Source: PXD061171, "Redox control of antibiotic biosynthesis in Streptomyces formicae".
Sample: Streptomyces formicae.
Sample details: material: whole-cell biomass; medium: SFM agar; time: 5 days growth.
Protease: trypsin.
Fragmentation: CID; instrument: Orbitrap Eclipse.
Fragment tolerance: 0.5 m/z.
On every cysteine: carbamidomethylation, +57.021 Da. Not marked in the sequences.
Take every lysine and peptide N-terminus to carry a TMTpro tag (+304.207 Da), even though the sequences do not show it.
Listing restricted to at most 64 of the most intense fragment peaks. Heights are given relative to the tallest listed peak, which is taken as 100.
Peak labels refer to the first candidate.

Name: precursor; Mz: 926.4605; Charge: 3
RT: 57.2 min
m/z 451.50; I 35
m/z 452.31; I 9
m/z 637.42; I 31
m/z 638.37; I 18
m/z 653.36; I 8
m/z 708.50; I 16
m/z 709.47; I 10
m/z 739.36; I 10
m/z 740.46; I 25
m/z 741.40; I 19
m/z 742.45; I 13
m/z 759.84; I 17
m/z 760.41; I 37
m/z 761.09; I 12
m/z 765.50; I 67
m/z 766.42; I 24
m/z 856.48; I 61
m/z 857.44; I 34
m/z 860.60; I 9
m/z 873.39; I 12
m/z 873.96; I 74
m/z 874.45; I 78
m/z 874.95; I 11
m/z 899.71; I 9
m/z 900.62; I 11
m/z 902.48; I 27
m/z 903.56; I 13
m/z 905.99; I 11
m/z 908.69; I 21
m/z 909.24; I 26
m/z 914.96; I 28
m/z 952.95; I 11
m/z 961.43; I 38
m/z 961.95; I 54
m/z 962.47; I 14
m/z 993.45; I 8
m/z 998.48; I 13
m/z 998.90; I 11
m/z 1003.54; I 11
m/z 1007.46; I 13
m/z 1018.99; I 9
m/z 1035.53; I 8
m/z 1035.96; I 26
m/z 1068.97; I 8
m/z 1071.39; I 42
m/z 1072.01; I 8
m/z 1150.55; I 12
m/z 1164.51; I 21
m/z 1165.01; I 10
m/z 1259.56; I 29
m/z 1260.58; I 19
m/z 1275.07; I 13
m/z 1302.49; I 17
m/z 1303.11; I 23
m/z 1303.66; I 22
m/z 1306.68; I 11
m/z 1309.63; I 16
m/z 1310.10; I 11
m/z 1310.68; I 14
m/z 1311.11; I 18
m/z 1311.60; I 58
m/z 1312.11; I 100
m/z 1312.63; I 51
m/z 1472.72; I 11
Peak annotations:
637.42  y2 +WK
708.50  y3 +A
765.50  y4 +G
902.48  y5 +H
1003.54  y6 +T
653.36  y9 2+ +NST
759.84  y11 2+ +NV
961.95  y16 2+
1018.99  y17 2+ +N(deam)
1068.97  y18 2+ +V
1150.55  y19 2+ +Y
856.48  b5
1259.56  b10
1472.72  b12 +NV
1007.46  b17 2+
1035.96  b18 2+ +G
1071.39  b19 2+ +A
1164.51  b20 2+ +W
451.50  y1 or a2
766.42  y4 M+1
857.44  b5 M+1
903.56  y5 M+1
1260.58  b10 M+1
Peptide: SSYVN(deam)GSSGDNVNSTTHGAWK, probability 95%
Mods: deamidation on N5; Calculated mass: 2776.3549 Da; Precursor mass error: +1.7 ppm; Intensity explained: 39%; Bond coverage: 12 of 20; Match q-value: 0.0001; Protein: Ig-like domain repeat protein (KY5_3740, A0A291QB17); Organism: Streptomyces formicae; Neutral mass: 2776.360 Da; Order taken from the database: S1-S2, G6-D10, N11-V12, N13-T15